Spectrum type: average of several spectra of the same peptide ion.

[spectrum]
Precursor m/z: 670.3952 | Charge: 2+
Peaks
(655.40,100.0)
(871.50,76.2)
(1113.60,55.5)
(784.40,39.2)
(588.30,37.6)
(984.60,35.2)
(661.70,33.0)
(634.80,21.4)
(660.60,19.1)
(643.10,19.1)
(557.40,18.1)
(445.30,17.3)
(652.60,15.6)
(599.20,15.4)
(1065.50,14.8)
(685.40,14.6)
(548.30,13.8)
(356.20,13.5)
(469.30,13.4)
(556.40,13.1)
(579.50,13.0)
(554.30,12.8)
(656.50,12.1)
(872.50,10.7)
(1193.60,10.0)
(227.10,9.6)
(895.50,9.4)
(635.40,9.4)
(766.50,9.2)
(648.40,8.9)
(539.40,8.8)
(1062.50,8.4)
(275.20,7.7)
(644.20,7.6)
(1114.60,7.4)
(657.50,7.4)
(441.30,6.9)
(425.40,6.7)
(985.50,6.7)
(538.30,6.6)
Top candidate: LIELSEPLGLQK (0.99)
Calculated monoisotopic mass: 1338.7759 Da
Explained intensity: 72%
Bond coverage: 8 of 11
From protein: TPR repeat-containing protein P27G11.02 (SPAP27G11.02, Q9P7N6)
Position in protein: 157-168
Order not fixed by the main ion series: P7-L8, G9-L10
Fragment matches:
227.10 b2
275.20 y2
356.20 b3
441.30 a4
445.30 y4
469.30 b4
538.30 b5-H2O
548.30 y10-H2O 2+
556.40 b5
557.40 y10 2+
655.40 y6
656.50 y6 13C
661.70 precursor-H2O 2+
685.40 b6
766.50 y7-H2O
784.40 y7
871.50 y8
872.50 y8 13C
895.50 b8
984.60 y9
985.50 y9 13C
1065.50 b10
1113.60 y10
1114.60 y10 13C
1193.60 b11

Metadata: The sample was prepared from Schizosaccharomyces pombe. Fragment ions were generated by CID. The fragment scans are low resolution (about ±0.5 m/z).